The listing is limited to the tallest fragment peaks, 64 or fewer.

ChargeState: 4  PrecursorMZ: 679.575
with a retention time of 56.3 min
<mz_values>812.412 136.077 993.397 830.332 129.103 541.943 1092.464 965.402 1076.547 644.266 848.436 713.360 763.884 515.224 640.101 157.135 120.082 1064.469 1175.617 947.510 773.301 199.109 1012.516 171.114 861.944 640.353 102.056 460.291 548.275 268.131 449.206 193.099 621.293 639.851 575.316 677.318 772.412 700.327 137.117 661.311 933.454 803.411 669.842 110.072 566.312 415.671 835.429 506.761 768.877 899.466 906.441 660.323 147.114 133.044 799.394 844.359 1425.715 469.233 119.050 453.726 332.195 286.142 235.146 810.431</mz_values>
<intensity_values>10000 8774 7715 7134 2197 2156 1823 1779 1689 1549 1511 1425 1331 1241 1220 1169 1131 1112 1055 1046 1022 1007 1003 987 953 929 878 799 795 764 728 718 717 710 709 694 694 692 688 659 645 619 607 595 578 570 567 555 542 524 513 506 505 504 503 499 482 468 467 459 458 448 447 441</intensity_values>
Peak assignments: 147.11 is y1; 332.20 is y3; 460.29 is y4; 575.32 is y5; 848.44 is y7; 947.51 is y8; 1076.55 is y9; 1175.62 is y10; 669.84 is y11++; 1425.72 is y12; 713.36 is y12++; 763.88 is y13++; 812.41 is y14++; 541.94 is y14+++; 861.94 is y15++; 515.22 is b4; 644.27 is b5; 830.33 is b7; 415.67 is b7++; 993.40 is b8; 1092.46 is b9; 129.10 is y1-H2O; 803.41 is y14-H2O++; 965.40 is a8; 1064.47 is a9; 171.11 is int(PT-CO); 199.11 is int(PT); 268.13 is int(PTS-H2O); 286.14 is int(PTS); 449.21 is int(EGYV); 548.28 is int(PTSYV); 677.32 is int(PTSYVE); 102.06 is E immonium; 133.04 is C(cam) immonium; 136.08 is Y immonium
Peptide candidates: {"RNEDEEGYVPTSYVEVC(+57.02)LDKNAK": "almost certain"}
Formula: C115H179N31O43S
Calculated mass: 2714.2494 Da
Bond coverage: 16 of 22
Protein match: Formin-binding protein 1 (FNBP1, Q96RU3)
Position in protein: 593-615
Organism: Homo sapiens
Observed mass: 2714.271 Da

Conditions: Sample organism: Homo sapiens. The sample: extract: whole proteome; method: triplex SILAC (light/medium/heavy), basic reversed-phase fractionation, Q Exactive; silac mix: light DMSO, medium lenalidomide 1 uM, heavy lenalidomide 10 uM; fraction: 20. Digested with trypsin. The data were collected using HCD fragmentation.